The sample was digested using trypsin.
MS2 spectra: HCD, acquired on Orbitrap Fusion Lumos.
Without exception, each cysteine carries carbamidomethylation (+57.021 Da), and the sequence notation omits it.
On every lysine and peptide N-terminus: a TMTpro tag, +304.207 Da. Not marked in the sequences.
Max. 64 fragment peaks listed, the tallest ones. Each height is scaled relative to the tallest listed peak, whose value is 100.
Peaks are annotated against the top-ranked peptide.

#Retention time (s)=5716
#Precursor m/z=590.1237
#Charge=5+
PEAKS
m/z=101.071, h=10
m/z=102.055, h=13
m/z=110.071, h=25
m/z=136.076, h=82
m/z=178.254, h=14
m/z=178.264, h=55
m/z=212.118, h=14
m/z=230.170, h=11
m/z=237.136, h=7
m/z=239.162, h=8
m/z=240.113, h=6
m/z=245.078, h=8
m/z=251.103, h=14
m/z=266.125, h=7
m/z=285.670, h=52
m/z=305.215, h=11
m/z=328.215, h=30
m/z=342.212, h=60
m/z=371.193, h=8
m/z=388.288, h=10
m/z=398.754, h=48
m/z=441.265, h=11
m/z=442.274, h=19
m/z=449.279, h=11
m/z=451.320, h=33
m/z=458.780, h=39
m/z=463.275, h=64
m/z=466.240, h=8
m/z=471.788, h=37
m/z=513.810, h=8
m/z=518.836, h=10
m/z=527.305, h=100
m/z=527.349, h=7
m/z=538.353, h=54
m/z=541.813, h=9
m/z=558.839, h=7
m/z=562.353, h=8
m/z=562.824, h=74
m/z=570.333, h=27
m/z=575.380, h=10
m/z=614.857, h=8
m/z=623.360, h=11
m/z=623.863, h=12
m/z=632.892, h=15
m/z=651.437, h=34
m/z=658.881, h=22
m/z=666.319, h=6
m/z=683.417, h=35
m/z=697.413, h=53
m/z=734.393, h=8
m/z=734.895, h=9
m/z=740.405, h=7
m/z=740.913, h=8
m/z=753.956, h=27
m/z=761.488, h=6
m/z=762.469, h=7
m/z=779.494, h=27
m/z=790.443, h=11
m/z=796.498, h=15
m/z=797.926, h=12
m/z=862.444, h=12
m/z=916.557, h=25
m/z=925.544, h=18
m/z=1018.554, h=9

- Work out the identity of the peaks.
  451.32  y1+
538.35  y2+
651.44  y3+
779.49  y4+
916.56  y5+
458.78  y5++
558.84  y7++
623.36  y8++
658.88  y9++
740.41  y10++
797.93  y11++
862.44  y12++
442.27  b1+
570.33  b2+
285.67  b2++
683.42  b3+
342.21  b3++
796.50  b4+
398.75  b4++
925.54  b5+
463.28  b5++
527.31  b6++
562.82  b7++
734.39  b10++
761.49  y4-H2O+
762.47  y4-NH3+
237.14  int. VH
245.08  int. ED
266.13  int. HQ
371.19  int. LEQ
466.24  int. TVHQ
101.07  imm(Q)
102.06  imm(E)
110.07  imm(H)
136.08  imm(Y)
305.22  intact tag
623.86  y8++ 13C
734.90  b10++ 13C
740.91  y10++ 13C

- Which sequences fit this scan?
  1. HQILEQAVEDYAETVHQLSK: 0.99

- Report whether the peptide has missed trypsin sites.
  None.

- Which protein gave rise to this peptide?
  Spectrin beta chain, non-erythrocytic 1 (Sptbn1, Q62261), residues 1634 to 1653.

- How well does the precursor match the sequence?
  The error is +2.6 ppm relative to the theoretical m/z of 590.1222.